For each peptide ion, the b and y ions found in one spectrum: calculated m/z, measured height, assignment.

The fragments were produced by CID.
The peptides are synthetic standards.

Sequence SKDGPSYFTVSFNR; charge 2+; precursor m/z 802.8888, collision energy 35
	870.45 100 = y7
	1274.62 92 = y11
	1389.64 87 = y12
	523.26 79 = y4
	723.38 70 = y6
	1217.59 60 = y10
	1033.51 37 = y8
	1082.52 30 = b10
	622.33 29 = y5
	735.33 28 = b7
	331.16 22 = b3
	882.40 20 = b8
	759.37 20 = y13++
	1120.54 13 = y9
	436.23 10 = y3
	1430.66 9 = b13
	983.45 8 = b9
	388.18 8 = b4
	1169.55 6 = b11
	637.81 5 = y11++
	289.16 4 = y2
	572.27 4 = b6
	695.33 4 = y12++
	609.30 4 = y10++
	1316.62 3 = b12
	485.24 3 = b5
	585.28 2 = b11++
	715.83 1 = b13++
	435.73 1 = y7++
	492.23 1 = b9++
	517.26 1 = y8++
	368.17 1 = b7++

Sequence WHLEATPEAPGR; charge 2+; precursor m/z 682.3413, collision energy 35
	1040.54 100 = y10
	626.33 67 = y6
	324.15 57 = b2
	927.45 46 = y9
	738.36 34 = b6
	589.30 27 = y11++
	798.41 25 = y8
	437.23 25 = b3
	637.31 24 = b5
	727.37 24 = y7
	566.27 15 = b4
	400.23 15 = y4
	1035.49 13 = b9
	329.19 12 = y3
	964.45 8 = b8
	566.77 3 = b10++
	464.23 2 = y9++
	595.29 2 = b11++
	1177.60 1 = y11
	518.25 1 = b9++
	418.21 1 = b7++
	482.73 1 = b8++
	529.27 1 = y5
	1189.56 1 = b11
	364.19 1 = y7++
	835.41 1 = b7
	1132.54 1 = b10
	232.14 1 = y2

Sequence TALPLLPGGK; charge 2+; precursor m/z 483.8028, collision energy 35
	681.43 100 = y7
	397.76 40 = y8++
	286.18 33 = b3
	341.22 22 = y7++
	173.09 14 = b2
	794.51 12 = y8
	609.40 5 = b6
	358.21 4 = y4
	471.29 1 = y5
	584.38 1 = y6
	383.23 1 = b4
	496.31 1 = b5
	204.13 1 = y2
	763.47 1 = b8
	261.16 1 = y3
	433.28 1 = y9++
	820.49 1 = b9
	706.45 1 = b7
	147.11 1 = y1
	865.55 1 = y9
	292.69 1 = y6++

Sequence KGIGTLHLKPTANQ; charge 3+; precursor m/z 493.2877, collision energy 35
	666.39 100 = b13++
	675.38 48 = y13++
	658.35 32 = y6
	609.37 20 = b12++
	474.80 19 = b9++
	354.21 11 = b7++
	530.26 10 = y5
	147.08 8 = y1
	454.75 8 = y8++
	457.28 7 = b5
	410.76 6 = b8++
	433.20 6 = y4
	771.44 6 = y7
	570.36 5 = b6
	590.33 4 = y11++
	820.50 4 = b8
	386.22 4 = y7++
	261.12 3 = y2
	707.42 3 = b7
	229.14 3 = b5++
	573.85 3 = b11++
	646.87 3 = y12++
	332.16 2 = y3
	511.29 1 = y9++
	561.82 1 = y10++
	948.60 1 = b9
	356.23 1 = b4
	523.33 1 = b10++
	329.68 1 = y6++
	299.21 1 = b3
	908.49 1 = y8
	186.12 1 = b2
	1045.65 1 = b10
	1146.70 1 = b11
	1021.58 1 = y9
	150.11 1 = b3++
	1179.65 1 = y11
	1217.74 1 = b12

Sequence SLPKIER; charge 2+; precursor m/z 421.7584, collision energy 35
	321.70 100 = y5++
	642.39 31 = y5
	201.12 5 = b2
	417.25 3 = y3
	545.34 3 = y4
	175.12 2 = y1
	668.40 1 = b6
	378.24 1 = y6++
	304.16 1 = y2
	273.17 1 = y4++
	539.36 1 = b5
	298.18 1 = b3
	270.18 1 = b5++
	426.27 1 = b4
	755.48 1 = y6

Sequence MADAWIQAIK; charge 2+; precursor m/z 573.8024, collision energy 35
	758.46 100 = y6
	944.52 90 = y8
	1000.49 38 = b9
	459.29 33 = y4
	829.49 29 = y7
	318.11 28 = b3
	389.15 25 = b4
	816.37 25 = b7
	688.31 23 = b6
	1015.56 22 = y9
	331.23 22 = y3
	203.08 17 = b2
	887.41 10 = b8
	260.20 8 = y2
	508.28 7 = y9++
	472.76 4 = y8++
	415.25 1 = y7++

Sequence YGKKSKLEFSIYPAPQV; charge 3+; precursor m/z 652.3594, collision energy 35
	806.94 100 = b14++
	919.50 31 = b16++
	343.20 22 = y3
	722.90 16 = b12++
	511.29 6 = y5
	641.36 5 = b11++
	855.47 4 = b15++
	674.35 2 = y6
	584.82 1 = b10++
	771.42 1 = b13++
	246.14 1 = y2
	541.31 1 = b9++
	467.77 1 = b8++
	787.43 1 = y7
	414.23 1 = y4
	874.47 1 = y8
	803.95 1 = y14++
	564.31 1 = b5
	896.50 1 = y16++
	934.54 1 = b8
	477.28 1 = b4
	403.25 1 = b7++
	739.90 1 = y13++
	692.41 1 = b6
	349.19 1 = b3
	1281.72 1 = b11
	1021.54 1 = y9
	805.49 1 = b7
	696.38 1 = y12++
	1444.78 1 = b12
	1081.60 1 = b9
	1541.84 1 = b13
	1168.64 1 = b10
	239.14 1 = b4++
	221.09 1 = b2
	1263.66 1 = y11

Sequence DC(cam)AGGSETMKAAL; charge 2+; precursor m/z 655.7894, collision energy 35
	590.24 100 = b12++
	554.72 18 = b11++
	533.31 15 = y5
	1108.44 12 = b11
	634.36 8 = y6
	964.48 7 = y10
	909.31 6 = b9
	1037.40 6 = b10
	1035.51 6 = y11
	598.28 5 = y12++
	402.27 5 = y4
	1179.48 4 = b12
	519.20 3 = b10++
	907.46 3 = y9
	763.40 3 = y7
	548.18 3 = b6
	276.06 3 = b2
	677.22 3 = b7
	850.43 2 = y8
	778.27 2 = b8
	461.14 2 = b5
	347.10 2 = b3
	203.14 2 = y2
	454.23 2 = y9++
	274.18 2 = y3
	404.12 1 = b4
	425.72 1 = y8++
	482.74 1 = y10++
	382.20 1 = y7++
	1195.54 1 = y12

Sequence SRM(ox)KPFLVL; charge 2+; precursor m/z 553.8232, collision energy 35
	488.28 100 = b8++
	438.74 27 = b7++
	519.27 9 = b4
	876.48 5 = b7
	763.39 4 = b6
	588.38 3 = y5
	231.17 3 = y2
	382.20 2 = b6++
	244.14 2 = b2
	391.18 2 = b3
	432.26 1 = y7++
	863.51 1 = y7
	344.25 1 = y3
	510.31 1 = y8++
	975.54 1 = b8
	491.32 1 = y4
	716.47 1 = y6
	616.32 1 = b5
	260.14 1 = b4++

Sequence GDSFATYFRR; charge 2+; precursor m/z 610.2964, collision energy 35
	524.27 100 = y8++
	581.79 5 = y9++
	1045.47 3 = b9
	579.24 3 = b6
	407.16 2 = b4
	407.22 2 = y6++
	480.76 2 = y7++
	742.30 1 = b7
	742.40 1 = y5
	478.19 1 = b5
	478.29 1 = y3
	813.44 1 = y6
	371.70 1 = y5++
	260.09 1 = b3
	641.35 1 = y4
	175.12 1 = y1
	331.22 1 = y2
	960.51 1 = y7
	889.37 1 = b8
	1047.54 1 = y8
	173.06 1 = b2
	1162.56 1 = y9

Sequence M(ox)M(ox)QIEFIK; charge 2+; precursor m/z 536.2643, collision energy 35
	777.45 100 = y6
	649.39 95 = y5
	407.27 72 = y3
	925.42 54 = b7
	295.08 37 = b2
	423.14 36 = b3
	665.26 35 = b5
	260.20 30 = y2
	812.33 23 = b6
	462.75 14 = y7++
	924.49 10 = y7
	389.23 4 = y6++
	325.20 1 = y5++

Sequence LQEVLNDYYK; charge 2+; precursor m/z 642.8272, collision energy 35
	1043.50 100 = y8
	815.39 37 = y6
	914.46 30 = y7
	702.31 23 = y5
	242.15 22 = b2
	371.19 13 = b3
	470.26 13 = b4
	583.34 9 = b5
	588.27 7 = y4
	473.24 7 = y3
	812.41 4 = b7
	586.29 4 = y9++
	1138.54 3 = b9
	697.39 3 = b6
	310.18 3 = y2
	975.48 2 = b8
	1171.56 1 = y9
	522.26 1 = y8++
	408.20 1 = y6++
	457.73 1 = y7++

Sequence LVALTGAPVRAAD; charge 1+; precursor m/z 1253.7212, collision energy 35
	1120.68 100 = b12
	978.61 39 = b10
	1049.65 25 = b11
	756.40 15 = y8
	1041.57 12 = y11
	628.34 10 = y6
	970.53 10 = y10
	857.45 8 = y9
	699.38 8 = y7
	626.39 6 = b7
	1140.64 5 = y12
	432.22 4 = y4
	822.51 3 = b9
	531.29 2 = y5
	397.28 1 = b4
	723.44 1 = b8
	498.33 1 = b5
	555.35 1 = b6

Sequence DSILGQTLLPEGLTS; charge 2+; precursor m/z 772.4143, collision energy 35
	603.30 100 = y6
	716.38 84 = y7
	941.53 73 = b9
	828.45 30 = b8
	930.51 28 = y9
	829.47 20 = y8
	614.31 20 = b6
	715.36 11 = b7
	1115.59 6 = y11
	1337.73 5 = b13
	429.23 5 = b4
	1167.63 3 = b11
	316.15 3 = b3
	1038.58 2 = b10
	1228.68 2 = y12
	1058.57 2 = y10
	486.26 2 = b5
	1224.65 2 = b12
	377.20 1 = y4
	506.25 1 = y5
	1341.76 1 = y13
	320.18 1 = y3